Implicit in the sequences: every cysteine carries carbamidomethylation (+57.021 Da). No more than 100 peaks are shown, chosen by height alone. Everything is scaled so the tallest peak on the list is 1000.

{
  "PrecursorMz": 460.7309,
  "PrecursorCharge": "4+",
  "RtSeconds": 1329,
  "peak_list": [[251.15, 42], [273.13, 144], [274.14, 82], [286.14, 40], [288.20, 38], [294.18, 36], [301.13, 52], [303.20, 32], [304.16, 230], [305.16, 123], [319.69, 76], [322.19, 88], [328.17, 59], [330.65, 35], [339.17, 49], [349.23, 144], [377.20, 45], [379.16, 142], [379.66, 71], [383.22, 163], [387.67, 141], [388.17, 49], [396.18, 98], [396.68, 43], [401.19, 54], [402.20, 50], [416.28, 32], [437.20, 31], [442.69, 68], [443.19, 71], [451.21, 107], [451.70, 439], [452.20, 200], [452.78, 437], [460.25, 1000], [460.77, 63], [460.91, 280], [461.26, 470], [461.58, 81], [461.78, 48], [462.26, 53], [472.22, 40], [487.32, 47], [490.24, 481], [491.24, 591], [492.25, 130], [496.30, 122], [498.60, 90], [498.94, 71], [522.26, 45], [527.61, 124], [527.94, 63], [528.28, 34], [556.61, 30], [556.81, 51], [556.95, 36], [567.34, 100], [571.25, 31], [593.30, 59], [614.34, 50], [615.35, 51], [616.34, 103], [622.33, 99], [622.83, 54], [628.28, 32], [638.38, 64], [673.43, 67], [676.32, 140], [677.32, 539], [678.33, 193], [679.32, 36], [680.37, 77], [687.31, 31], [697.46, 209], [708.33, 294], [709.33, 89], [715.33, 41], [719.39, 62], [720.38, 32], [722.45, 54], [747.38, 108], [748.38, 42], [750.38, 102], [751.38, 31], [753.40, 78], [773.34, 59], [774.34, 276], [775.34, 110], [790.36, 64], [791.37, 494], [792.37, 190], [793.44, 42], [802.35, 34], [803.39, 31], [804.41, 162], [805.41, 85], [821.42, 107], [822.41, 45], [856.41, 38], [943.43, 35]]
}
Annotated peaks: 383.22: y3 +HAR; 496.30: y4 +L; 567.34: y5 +A; 638.38: y6 +A; 319.69: y6++; 753.40: y7 +D; 377.20: y7++; 747.38: y14++; 498.60: y14+++; 527.61: y15+++ +S; 556.61: y16+++ +S; 628.28: b13-H2O++; 498.94: y14+++ isotope; 527.94: y15+++ isotope; 528.28: y15+++ 2nd isotope; 556.95: y16+++ isotope
Rank 1: DGSSGGRLEDLDAALHAR
Estimated confidence: 90%
PTMs: none | Formula: C74H122N26O29 | Theoretical neutral mass: 1838.8871 Da | Error: +4.0 ppm | Backbone bonds with an ion: 8 of 17 | Source protein: 3-dehydroquinate dehydratase (MXAN_1400, Q1DCG6) | Measured neutral mass: 1838.894 Da

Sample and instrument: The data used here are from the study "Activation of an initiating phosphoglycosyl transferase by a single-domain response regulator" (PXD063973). The sample derives from Myxococcus xanthus DK 1622. Sample conditions: strain: DK1622 background; material: cells. The protein sample was treated with trypsin for digestion. Measured on Orbitrap Exploris 480 (HCD).